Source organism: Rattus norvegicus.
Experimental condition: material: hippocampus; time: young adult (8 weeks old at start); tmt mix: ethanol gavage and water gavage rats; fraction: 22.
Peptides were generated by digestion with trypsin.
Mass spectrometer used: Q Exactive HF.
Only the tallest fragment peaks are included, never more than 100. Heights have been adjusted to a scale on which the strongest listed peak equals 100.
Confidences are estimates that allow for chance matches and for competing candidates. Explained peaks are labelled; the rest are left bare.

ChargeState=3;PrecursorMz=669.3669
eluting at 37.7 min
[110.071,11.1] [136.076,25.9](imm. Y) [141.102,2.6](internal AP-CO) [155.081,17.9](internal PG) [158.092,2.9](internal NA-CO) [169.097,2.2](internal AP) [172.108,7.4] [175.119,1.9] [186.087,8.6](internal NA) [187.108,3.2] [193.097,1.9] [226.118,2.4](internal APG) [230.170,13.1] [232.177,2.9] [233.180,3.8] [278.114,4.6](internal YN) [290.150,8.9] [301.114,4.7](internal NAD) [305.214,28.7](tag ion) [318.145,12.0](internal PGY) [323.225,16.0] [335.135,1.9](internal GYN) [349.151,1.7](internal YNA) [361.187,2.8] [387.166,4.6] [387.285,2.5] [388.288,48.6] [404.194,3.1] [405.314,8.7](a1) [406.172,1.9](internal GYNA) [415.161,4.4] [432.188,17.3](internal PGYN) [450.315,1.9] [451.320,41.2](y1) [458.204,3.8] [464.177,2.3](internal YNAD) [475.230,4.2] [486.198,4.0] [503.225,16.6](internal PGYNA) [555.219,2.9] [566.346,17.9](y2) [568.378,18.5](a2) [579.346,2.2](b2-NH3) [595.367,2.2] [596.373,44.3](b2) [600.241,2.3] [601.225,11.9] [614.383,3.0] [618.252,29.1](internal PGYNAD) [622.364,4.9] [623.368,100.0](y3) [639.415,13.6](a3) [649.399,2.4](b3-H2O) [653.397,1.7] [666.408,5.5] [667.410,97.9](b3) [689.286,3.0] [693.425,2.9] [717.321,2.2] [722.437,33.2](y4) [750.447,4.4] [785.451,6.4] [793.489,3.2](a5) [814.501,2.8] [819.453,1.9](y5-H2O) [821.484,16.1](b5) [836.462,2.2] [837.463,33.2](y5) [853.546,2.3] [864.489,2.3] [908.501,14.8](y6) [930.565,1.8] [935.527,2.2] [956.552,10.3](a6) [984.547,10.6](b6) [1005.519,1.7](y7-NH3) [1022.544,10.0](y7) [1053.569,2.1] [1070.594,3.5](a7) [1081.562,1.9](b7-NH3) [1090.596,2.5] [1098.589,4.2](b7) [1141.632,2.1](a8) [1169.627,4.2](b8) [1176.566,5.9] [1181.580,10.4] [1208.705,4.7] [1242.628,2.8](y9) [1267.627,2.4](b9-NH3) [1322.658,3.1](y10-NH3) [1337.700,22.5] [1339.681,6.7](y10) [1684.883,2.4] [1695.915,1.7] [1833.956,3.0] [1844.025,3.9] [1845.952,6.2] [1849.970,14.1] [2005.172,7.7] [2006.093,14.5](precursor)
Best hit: K[TMTpro]YAPGYNADVGDK[TMTpro] 0.80 or [TMTpro]-KYAPGYNADVGDK[TMTpro] 0.15
Observed mass: 2005.079 Da